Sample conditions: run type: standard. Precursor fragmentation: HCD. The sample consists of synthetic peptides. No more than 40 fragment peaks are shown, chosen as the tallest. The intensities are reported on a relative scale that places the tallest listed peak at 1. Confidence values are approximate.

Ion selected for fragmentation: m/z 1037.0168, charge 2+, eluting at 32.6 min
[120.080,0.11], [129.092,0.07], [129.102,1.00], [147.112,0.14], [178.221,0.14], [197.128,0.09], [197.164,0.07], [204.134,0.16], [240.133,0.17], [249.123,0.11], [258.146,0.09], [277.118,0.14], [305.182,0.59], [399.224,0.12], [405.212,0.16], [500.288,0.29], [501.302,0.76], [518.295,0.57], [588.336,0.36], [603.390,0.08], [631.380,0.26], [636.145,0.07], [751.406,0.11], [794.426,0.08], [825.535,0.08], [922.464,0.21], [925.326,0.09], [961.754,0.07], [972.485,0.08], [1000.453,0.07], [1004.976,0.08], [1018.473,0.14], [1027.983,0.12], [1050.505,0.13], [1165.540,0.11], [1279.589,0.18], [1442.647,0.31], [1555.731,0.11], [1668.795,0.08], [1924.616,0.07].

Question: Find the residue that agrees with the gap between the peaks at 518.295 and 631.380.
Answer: The spacing comes out at 113.085. That corresponds to leucine or isoleucine (L/I), residue mass 113.084.

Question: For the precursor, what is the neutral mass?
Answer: Evaluating 2 × (m/z − 1.00728) gives 2072.019 Da.

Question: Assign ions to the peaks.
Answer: F immonium (120.080), y(1)-H2O (129.102), y(1) (147.112), PV internal (197.128), y(2) (204.134), EK-H2O internal (240.133), a(2) (249.123), EK internal (258.146), b(2) (277.118), y(3) (305.182), b(3) (405.212), b(4)-H2O (500.288), y(5) (501.302), b(4) (518.295), y(6) (588.336), b(5) (631.380), y(7) (751.406), y(9) (922.464), y(10) (1050.505), y(11) (1165.540), y(12) (1279.589), y(13) (1442.647), y(14) (1555.731)

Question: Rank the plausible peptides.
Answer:
  FEKILYNDQGNYSPVTGK - secure, 99%

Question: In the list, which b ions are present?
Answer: b2, b3, b4 and b5.

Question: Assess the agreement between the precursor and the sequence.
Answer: m/z calculated: 1037.0180. Resulting error: -1.2 ppm.

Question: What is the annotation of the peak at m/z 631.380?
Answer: You are looking at b(5) at m/z 631.380, which corresponds to the first 5 residues (FEKIL), charge 1+.

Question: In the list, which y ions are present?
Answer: y1, y2, y3, y5, y6, y7, y9, y10, y11, y12, y13 and y14.